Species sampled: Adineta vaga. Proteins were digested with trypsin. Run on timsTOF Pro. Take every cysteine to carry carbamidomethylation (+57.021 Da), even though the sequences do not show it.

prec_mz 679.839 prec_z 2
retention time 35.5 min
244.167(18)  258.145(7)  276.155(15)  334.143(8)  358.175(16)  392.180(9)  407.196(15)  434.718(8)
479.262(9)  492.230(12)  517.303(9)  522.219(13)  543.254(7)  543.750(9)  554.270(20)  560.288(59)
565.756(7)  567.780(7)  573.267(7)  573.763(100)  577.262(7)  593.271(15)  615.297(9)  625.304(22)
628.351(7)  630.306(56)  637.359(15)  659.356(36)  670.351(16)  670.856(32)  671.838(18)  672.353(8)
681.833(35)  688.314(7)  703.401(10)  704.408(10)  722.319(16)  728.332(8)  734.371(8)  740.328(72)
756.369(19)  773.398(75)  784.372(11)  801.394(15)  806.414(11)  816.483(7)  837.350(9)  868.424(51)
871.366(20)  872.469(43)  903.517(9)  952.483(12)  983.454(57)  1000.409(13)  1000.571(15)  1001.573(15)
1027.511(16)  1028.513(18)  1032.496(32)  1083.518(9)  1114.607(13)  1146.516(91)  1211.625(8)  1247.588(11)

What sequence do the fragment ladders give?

Precursor (2+) at m/z 679.839: neutral mass 1357.663 Da.

y-ion series, C-terminus onward, starting at 19.018 (water plus a proton):
y2 276.155: +257.137 = possibly E + K, or R + T (order not shown)
y3 407.196: +131.041 = M
y4 554.270: +147.074 = F
y5 625.304: +71.034 = A
y6 740.328: +115.024 = D
y7 868.424: +128.096 = K
y8 983.454: +115.030 = D
y9 1146.516: +163.062 = Y
From the last y ion up to MH+: 212.15 = possibly L/I + V (order not shown)

Starting from a proton (1.007), the b series reads from the N-terminus:
b(n) 734.371: +733.364 = a stretch that the mass alone does not identify
b(n) 952.483: +218.112 = possibly A + F (order not shown)
b(n) 1083.518: +131.035 = M
Final b -> MH+ less water: 257.14 = possibly E + K, or R + T (order not shown)

Partial sequence: {212.15}YDKDAFM{257.137}.

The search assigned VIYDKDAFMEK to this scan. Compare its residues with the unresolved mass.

212.15: VI, 212.152 by calculation
257.137: EK, 257.138 by calculation
Total: 1357.659 Da calculated, 1357.663 Da from the precursor.

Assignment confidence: very high
Peak annotations:
- 258.145: y2-H2O
- 276.155: y2
- 334.143: internal-DAF
- 392.180: internal-IYD
- 407.196: y3
- 434.718: y7^2+
- 492.230: y8^2+
- 522.219: internal-YDKD
- 554.270: y4
- 573.763: y9^2+
- 625.304: y5
- 630.306: y10^2+
- 722.319: y6-H2O
- 734.371: b6
- 740.328: y6
- 868.424: y7
- 952.483: b8
- 983.454: y8
- 1083.518: b9
- 1146.516: y9
Looks chimeric with: KDNPSLSVADIAK, 2+, precursor 679.37. Ions: b3 358.175, y5 517.303, y7 703.401, y8 816.483, y9 903.517, y10 1000.571, b10 1027.511, y11 1114.607, b12 1211.625